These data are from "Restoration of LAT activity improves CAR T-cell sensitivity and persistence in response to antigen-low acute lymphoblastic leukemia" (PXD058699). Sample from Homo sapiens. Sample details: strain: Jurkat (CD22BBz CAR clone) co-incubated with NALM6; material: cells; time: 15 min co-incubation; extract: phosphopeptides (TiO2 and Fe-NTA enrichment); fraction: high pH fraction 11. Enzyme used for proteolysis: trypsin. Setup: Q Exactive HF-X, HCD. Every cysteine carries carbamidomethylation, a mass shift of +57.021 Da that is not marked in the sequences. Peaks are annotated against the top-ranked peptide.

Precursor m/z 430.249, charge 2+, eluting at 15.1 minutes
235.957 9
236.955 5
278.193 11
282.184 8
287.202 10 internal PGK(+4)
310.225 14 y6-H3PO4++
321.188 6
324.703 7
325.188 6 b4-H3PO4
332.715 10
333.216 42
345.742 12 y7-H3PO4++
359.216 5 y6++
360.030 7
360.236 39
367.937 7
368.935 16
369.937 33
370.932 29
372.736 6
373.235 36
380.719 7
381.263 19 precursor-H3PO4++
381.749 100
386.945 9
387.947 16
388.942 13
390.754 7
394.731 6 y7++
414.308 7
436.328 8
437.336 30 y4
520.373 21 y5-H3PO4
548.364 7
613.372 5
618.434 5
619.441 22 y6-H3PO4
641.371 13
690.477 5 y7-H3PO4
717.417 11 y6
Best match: AAVT(ph)PGK(+4)K(+4)
How sure: confident, 99%
Theoretical neutral mass: 858.4816 Da
Backbone bonds with an ion: 3 of 7
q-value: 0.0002
Measured neutral mass: 858.483 Da
Stretches of unproven order: V3-T4, P5-K8